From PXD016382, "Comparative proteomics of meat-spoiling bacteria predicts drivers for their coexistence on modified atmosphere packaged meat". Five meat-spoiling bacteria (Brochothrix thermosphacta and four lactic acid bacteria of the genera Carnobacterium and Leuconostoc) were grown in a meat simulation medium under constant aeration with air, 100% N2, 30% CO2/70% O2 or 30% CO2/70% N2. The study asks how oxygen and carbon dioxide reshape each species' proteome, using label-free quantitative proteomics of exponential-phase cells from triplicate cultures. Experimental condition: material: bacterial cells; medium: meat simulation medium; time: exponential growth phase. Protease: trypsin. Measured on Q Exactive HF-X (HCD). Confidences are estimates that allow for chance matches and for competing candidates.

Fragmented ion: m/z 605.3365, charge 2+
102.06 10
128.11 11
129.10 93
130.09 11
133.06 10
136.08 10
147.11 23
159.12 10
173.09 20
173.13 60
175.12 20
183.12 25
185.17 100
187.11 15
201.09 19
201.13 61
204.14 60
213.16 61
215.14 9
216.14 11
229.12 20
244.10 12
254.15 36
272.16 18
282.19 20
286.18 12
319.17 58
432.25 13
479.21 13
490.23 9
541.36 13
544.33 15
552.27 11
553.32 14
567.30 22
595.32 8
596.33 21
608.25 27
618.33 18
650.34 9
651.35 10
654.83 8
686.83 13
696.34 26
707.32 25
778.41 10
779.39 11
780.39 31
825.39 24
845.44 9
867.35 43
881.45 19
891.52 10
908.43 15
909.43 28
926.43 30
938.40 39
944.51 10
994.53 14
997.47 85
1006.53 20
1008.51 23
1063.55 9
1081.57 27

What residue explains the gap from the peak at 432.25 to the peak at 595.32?
Measured gap 163.07 versus residue mass 163.06: a match to tyrosine (Y).

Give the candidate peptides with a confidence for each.
KSLTGQYLN[Deamidated]GK, confident, 99%

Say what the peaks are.
y1-H2O = 129.10, y1-NH3 = 130.09, imm Y = 136.08, y1 = 147.11, y2-NH3 = 187.11, y2 = 204.14, b2 = 216.14, internal LTG-H2O = 254.15, internal LTG = 272.16, y3 = 319.17, y4 = 432.25, y5 = 595.32, parent-H2O²⁺ = 596.33, y8 = 881.45, y9 = 994.53, b9 = 1006.53, b10 = 1063.55, y10 = 1081.57

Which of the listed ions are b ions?
b2, b9 and b10.

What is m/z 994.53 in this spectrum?
m/z 994.53: y9, the last 9 residues (LTGQYLNGK), charge 1+.

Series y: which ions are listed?
y1, y2, y3, y4, y5, y8, y9 and y10.

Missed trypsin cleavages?
n = 1; after K1.